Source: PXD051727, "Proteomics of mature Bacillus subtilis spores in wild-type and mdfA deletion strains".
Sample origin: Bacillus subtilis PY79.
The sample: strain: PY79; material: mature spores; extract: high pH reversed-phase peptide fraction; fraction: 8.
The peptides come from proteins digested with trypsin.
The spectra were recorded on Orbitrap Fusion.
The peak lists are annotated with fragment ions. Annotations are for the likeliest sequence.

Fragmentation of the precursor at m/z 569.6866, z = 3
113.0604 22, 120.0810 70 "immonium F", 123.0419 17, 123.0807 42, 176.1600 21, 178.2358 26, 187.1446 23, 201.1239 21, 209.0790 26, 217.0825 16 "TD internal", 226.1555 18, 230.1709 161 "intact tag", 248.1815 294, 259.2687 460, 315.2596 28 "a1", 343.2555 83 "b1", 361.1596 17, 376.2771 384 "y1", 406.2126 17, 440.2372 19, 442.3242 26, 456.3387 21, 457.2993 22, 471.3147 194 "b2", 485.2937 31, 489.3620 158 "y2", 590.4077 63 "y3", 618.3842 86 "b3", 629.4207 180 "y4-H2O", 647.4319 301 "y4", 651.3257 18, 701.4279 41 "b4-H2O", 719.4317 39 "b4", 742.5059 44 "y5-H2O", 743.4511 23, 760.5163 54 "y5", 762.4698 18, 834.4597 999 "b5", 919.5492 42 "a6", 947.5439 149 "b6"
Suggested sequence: (tmt)-LQFTDILGTIK(tmt)
Probability correct: 0.99
Also possible: -
Elemental formula: C74[13C]8H137N15[15N]2O21
Precursor mass error: -0.3 ppm
Species: Bacillus subtilis
Residues the ladder does not order: none